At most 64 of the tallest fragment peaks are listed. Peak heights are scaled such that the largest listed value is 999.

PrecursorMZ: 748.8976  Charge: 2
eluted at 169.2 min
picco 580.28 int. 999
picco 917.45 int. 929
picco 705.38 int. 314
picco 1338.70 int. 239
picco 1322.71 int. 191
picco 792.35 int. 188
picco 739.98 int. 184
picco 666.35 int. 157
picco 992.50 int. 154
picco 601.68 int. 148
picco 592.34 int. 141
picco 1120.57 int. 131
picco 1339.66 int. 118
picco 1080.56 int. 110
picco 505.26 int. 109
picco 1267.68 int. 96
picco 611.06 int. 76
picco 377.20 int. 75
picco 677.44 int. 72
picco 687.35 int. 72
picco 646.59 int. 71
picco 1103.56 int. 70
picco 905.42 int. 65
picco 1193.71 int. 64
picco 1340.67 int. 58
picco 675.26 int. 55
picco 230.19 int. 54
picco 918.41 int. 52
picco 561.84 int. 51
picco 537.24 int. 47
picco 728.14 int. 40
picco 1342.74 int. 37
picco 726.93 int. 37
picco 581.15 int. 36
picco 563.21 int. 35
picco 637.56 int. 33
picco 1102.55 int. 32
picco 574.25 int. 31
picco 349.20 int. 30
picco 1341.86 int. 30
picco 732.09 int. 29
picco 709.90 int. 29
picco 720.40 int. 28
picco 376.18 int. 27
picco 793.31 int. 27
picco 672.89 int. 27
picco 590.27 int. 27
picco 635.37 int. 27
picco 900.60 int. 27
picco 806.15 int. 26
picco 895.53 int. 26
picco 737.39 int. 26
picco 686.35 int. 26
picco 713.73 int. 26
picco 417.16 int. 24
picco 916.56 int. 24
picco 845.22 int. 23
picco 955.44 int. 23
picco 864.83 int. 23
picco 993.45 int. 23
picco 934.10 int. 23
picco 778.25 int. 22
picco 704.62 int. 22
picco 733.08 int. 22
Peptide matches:
  [TMT6plex]-FQSLPDYLER: 0.99
Modified residues: a TMT 6/10/11-plex tag on the N-terminus
Chemical formula: C66[13C]4H106N15[15N]O20
Monoisotopic mass: 1495.7874 Da
Error: -4.5 ppm
Matched intensity: 68%
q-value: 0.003
Residues whose order the peaks leave open: P5-D6
Assignments: 580.28 (y4); 917.45 (b6); 705.38 (b4); 1322.71 (b9); 792.35 (y6); 739.98 (precursor-H2O(2+)); 992.50 (y8); 592.34 (b3); 1120.57 (y9); 1080.56 (b7); 505.26 (b2); 377.20 (b1); 687.35 (b4-H2O); 1103.56 (y9-NH3); 905.42 (y7); 1193.71 (b8); 918.41 (b6 iso1); 581.15 (y4 iso1); 563.21 (y4-NH3); 1102.55 (y9-H2O); 574.25 (b3-H2O); 349.20 (a1); 793.31 (y6 iso1); 417.16 (y3); 993.45 (y8 iso1)

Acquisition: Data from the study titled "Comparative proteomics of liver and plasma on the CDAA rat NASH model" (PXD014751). Species: Rattus norvegicus. Experimental condition: strain: Han Wistar (RjHan:WI); time: 12 weeks on diet; diet: CDAA and CSAA animals mixed in one TMT plex. The peptides come from proteins digested with trypsin. Instrument used: Orbitrap Fusion Lumos. Fragmentation used: CID. Fragment masses are of low resolution, good to about 0.5 m/z.